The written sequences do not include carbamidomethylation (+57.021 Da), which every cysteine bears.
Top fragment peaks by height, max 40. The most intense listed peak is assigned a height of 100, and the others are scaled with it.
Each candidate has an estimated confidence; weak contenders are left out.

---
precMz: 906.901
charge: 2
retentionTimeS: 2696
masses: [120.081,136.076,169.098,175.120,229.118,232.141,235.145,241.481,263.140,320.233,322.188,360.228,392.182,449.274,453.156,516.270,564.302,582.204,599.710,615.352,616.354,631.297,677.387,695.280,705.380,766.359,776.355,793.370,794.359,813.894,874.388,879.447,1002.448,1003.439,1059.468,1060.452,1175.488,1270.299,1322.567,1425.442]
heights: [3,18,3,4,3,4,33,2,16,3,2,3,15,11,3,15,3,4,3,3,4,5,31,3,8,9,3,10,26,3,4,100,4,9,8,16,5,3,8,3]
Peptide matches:
* YVEVFDGENEN[+0.9840]GHFR	99%
Modifications: deamidation on N11
Theoretical neutral mass: 1811.7751 Da
Cleavages seen: 10 of 14
Residues whose order the peaks leave open: Y1-V2, V4-F5, N9-E10, G12-H13
Assigned peaks:
120.08  immonium F
136.08  immonium Y
175.12  y1
235.15  a2
263.14  b2
322.19  y2
392.18  b3
516.27  y4
631.30  y5
874.39  y7
1003.44  y8
1060.45  y9
1175.49  y10

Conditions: Material from Homo sapiens was analysed. Precursor fragmentation: HCD.